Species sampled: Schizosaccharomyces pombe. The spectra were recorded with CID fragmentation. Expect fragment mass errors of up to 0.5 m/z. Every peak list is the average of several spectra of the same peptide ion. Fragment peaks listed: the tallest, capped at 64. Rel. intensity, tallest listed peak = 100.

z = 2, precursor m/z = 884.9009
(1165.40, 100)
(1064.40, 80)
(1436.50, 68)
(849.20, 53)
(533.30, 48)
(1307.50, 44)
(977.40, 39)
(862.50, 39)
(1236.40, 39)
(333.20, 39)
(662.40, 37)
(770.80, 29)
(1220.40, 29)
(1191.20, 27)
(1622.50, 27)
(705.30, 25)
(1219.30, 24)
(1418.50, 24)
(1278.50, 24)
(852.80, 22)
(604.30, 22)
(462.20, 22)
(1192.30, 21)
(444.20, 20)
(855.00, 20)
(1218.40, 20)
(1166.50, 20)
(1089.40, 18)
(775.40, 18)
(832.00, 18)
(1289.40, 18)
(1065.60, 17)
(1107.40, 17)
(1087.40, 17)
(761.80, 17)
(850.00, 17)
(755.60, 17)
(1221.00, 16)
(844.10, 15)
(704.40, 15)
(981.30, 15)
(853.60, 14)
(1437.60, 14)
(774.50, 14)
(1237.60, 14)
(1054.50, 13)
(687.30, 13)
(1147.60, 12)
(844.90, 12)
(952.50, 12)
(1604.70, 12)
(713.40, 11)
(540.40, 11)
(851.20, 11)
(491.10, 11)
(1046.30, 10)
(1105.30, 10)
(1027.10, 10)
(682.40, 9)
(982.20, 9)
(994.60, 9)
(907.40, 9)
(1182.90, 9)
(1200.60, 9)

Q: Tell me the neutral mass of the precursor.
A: Computed: 1767.787 Da. Method: (m/z − 1.00728) × 2.

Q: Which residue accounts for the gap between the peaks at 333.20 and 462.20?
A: Gap: 129.00 | Match: glutamate (E) | Residue mass: 129.04

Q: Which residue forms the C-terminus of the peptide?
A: The residue is lysine (K).

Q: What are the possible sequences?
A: DIDM[Oxidation]LTSDSLEAEWK (prob. 99%)

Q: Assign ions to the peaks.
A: 333.20 y2, 444.20 y3-H2O, 462.20 y3, 491.10 b4, 533.30 y4, 604.30 b5, 662.40 y5, 687.30 b6-H2O, 705.30 b6, 713.40 y12^2+, 770.80 y13^2+, 775.40 y6, 862.50 y7, 907.40 b8, 977.40 y8, 1064.40 y9, 1065.60 y9 isotope, 1089.40 b10-H2O, 1107.40 b10, 1165.40 y10, 1166.50 y10 isotope, 1218.40 b11-H2O, 1236.40 b11, 1237.60 b11 isotope, 1278.50 y11, 1289.40 b12-H2O, 1307.50 b12, 1418.50 b13-H2O, 1436.50 b13, 1437.60 b13 isotope, 1604.70 b14-H2O, 1622.50 b14

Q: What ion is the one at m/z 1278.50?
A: m/z 1278.50 = y11; the last 11 residues (LTSDSLEAEWK), charge 1+.

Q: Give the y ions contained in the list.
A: y2, y3, y4, y5, y6, y7, y8, y9, y10, y11, y12 and y13.

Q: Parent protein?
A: Mitochondrial acidic protein mam33 (SPBC776.07, O94675), residues 193 to 207.

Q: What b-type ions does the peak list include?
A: b4, b5, b6, b8, b10, b11, b12, b13 and b14.